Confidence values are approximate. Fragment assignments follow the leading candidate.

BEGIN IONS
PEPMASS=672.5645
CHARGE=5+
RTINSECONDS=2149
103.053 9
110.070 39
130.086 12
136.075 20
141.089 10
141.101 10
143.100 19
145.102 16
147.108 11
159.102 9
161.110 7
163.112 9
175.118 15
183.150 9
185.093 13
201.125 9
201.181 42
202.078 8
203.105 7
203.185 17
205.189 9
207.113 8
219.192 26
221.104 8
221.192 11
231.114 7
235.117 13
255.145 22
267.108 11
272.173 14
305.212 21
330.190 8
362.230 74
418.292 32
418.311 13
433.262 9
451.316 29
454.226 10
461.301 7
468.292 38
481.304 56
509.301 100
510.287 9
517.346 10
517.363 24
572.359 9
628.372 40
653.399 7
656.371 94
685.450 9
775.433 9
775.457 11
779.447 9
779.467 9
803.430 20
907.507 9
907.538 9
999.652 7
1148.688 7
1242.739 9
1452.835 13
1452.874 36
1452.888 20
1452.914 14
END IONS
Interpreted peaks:
- 175.118: y(1) +R
- 272.173: y(2) +P
- 468.292: y(4) +PV
- 999.652: y(6) +VK(+304.21)
- 1242.739: y(8) +NE
- 1452.888: y(10) +PL
- 362.230: b(1) +(+304.21)-G
- 509.301: b(2) +F
- 656.371: b(3) +F
- 803.430: b(4) +F
- 255.145: y(2)-NH3
- 481.304: a(2)
- 628.372: a(3)
- 201.125: int LS
- 235.117: int HP
- 267.108: int EH
- 454.226: int PLNE
- 775.457: int NEVK(+304.21)
- 110.070: Imm-H
- 305.212: intact tag
Sequence: (+304.21)-GFFFTTSGGLSSFEHPLNEVK(+304.21)PVPR
Conf.: fairly high, 90%
Molecular formula: C142[13C]14H236N38[15N]2O42
Calculated monoisotopic mass: 3357.7971 Da
Precursor mass error: -3.3 ppm
Cleavages seen: 10 of 24
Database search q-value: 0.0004
Observed mass: 3357.786 Da

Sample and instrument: This sample is of Arachis hypogaea origin. Sample conditions: run type: fraction series; material: shell; extract: high-pH reversed-phase peptide fraction; itraq channels: mixed treatment conditions. The enzyme used for digestion was trypsin. Analysis was carried out on TripleTOF 5600.